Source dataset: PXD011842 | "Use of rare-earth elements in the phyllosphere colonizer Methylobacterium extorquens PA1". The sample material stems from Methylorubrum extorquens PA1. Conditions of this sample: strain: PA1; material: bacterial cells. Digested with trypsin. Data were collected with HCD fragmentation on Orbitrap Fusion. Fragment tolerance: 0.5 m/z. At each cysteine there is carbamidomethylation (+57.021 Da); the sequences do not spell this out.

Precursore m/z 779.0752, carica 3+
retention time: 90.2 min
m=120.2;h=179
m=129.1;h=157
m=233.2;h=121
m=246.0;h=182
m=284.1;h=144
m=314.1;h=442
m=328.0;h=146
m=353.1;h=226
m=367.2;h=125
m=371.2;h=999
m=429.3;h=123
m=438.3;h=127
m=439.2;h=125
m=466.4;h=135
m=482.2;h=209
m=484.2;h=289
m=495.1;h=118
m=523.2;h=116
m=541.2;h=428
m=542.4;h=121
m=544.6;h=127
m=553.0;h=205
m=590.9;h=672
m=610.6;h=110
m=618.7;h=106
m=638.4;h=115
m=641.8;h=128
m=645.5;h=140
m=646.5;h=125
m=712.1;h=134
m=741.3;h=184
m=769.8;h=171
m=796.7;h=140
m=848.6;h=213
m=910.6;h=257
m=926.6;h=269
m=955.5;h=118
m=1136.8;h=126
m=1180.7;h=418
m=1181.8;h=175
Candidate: (+27.99)-VADGLGVTIISTPQGVMADHVAR [very likely, 90%]
Calculated mass: 2334.2002 Da
Error: +1.5 ppm
Matched intensity: 61%
Cleavages seen: 10 of 22
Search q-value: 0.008
Protein: Small ribosomal subunit protein uS8 (rpsH, A0A1S1PAI5)
Residues: 96-118
Neutral mass: 2334.204 Da
What each peak is: y2 246.0 | b3 314.1 | b4-H2O 353.1 | b4 371.2 | y4 482.2 | b5 484.2 | b6-H2O 523.2 | b6 541.2 | b6 isotope 542.4 | y11++ 590.9 | y12++ 641.8 | b8 or y14++ 741.3 | y16++ 848.6 | y18++ 926.6 | y9 955.5 | y11 1180.7 | y11 isotope 1181.8